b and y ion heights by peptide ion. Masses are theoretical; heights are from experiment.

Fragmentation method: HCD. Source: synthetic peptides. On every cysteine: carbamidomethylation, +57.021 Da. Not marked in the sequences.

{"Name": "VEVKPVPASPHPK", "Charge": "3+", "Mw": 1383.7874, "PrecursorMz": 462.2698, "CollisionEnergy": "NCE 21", "peaks": [[229.118,390,"b2"],[239.642,60,"y4 2+"],[244.166,120,"y2"],[283.158,70,"y5 2+"],[326.705,160,"b6 2+"],[328.187,40,"b3"],[367.203,1000,"y7 2+"],[375.231,210,"b7 2+"],[381.224,40,"y3"],[410.750,180,"b8 2+"],[454.266,130,"b9 2+"],[465.264,90,"y9 2+"],[478.277,290,"y4"],[529.311,80,"y10 2+"],[553.334,30,"b5"],[565.309,280,"y5"],[571.322,90,"b11 2+"],[578.846,580,"y11 2+"],[636.346,240,"y6"],[643.367,300,"y12 2+"],[652.403,380,"b6"],[733.399,250,"y7"],[820.493,40,"b8"],[907.525,20,"b9"],[929.520,70,"y9"]]}

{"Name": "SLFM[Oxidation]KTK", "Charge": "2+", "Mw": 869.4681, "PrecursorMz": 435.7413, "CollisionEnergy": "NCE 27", "peaks": [[147.113,70,"y1"],[201.123,320,"b2"],[248.160,50,"y2"],[335.683,300,"y5 2+"],[348.192,40,"b3"],[376.255,70,"y3"],[392.225,200,"y6 2+"],[495.227,20,"b4"],[523.291,170,"y4"],[623.322,10,"b5"],[670.359,1000,"y5"],[724.370,30,"b6"],[783.443,20,"y6"]]}

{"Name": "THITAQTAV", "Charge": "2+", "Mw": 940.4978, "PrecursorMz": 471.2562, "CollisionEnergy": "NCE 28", "peaks": [[118.086,580,"y1"],[189.123,600,"y2"],[239.114,380,"b2"],[290.171,120,"y3"],[326.674,340,"b6 2+"],[352.198,460,"b3"],[377.198,420,"b7 2+"],[412.717,40,"b8 2+"],[453.246,260,"b4"],[524.283,580,"b5"],[652.341,1000,"b6"],[753.389,820,"b7"],[824.426,320,"b8"]]}

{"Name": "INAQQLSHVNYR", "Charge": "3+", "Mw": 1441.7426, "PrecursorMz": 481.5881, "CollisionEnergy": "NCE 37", "peaks": [[175.119,210,"y1"],[228.134,230,"b2"],[299.171,80,"b3"],[338.182,150,"y2"],[344.680,230,"y5 2+"],[388.196,150,"y6 2+"],[427.230,10,"b4"],[444.738,80,"y7 2+"],[452.225,430,"y3"],[508.767,30,"y8 2+"],[551.294,560,"y4"],[555.289,130,"b5"],[572.797,10,"y9 2+"],[608.315,60,"y10 2+"],[665.337,50,"y11 2+"],[688.353,470,"y5"],[775.385,1000,"y6"],[888.469,560,"y7"],[1016.527,400,"y8"],[1144.586,60,"y9"]]}

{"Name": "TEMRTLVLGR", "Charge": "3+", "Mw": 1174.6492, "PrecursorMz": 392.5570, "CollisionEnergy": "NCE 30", "peaks": [[175.119,200,"y1"],[231.098,70,"b2"],[232.140,140,"y2"],[345.224,430,"y3"],[407.767,50,"y7 2+"],[444.293,210,"y4"],[473.287,1000,"y8 2+"],[518.239,50,"b4"],[537.808,500,"y9 2+"],[557.377,50,"y5"],[619.287,70,"b5"],[658.425,90,"y6"],[732.371,90,"b6"],[831.439,20,"b7"]]}

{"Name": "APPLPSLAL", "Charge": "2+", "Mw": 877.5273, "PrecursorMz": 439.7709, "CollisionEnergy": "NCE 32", "peaks": [[132.102,1000,"y1"],[169.097,300,"b2"],[203.139,520,"y2"],[266.150,390,"b3"],[379.234,380,"b4"],[563.319,300,"b6"],[676.403,520,"b7"],[747.440,180,"b8"]]}

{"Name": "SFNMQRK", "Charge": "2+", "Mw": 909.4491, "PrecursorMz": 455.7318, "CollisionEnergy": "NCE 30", "peaks": [[147.113,240,"y1"],[235.108,270,"b2"],[303.214,50,"y2"],[338.682,220,"y5 2+"],[349.151,60,"b3"],[412.216,180,"y6 2+"],[431.272,190,"y3"],[562.313,320,"y4"],[676.356,1000,"y5"],[764.351,30,"b6"]]}

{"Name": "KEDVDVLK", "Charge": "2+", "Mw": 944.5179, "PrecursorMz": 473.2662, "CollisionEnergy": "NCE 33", "peaks": [[147.113,1000,"y1"],[258.145,91,"b2"],[260.197,473,"y2"],[359.265,236,"y3"],[373.172,109,"b3"],[472.240,146,"b4"],[474.292,109,"y4"],[573.361,164,"y5"],[587.267,437,"b5"],[686.336,364,"b6"],[688.388,400,"y6"],[799.420,218,"b7"],[817.430,655,"y7"]]}

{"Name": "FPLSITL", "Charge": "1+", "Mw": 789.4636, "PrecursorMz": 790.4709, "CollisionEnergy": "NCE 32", "peaks": [[233.150,390,"y2"],[245.128,1000,"b2"],[358.213,442,"b3"],[445.245,948,"b4"],[558.329,169,"b5"],[643.403,208,"y6"],[659.376,182,"b6"]]}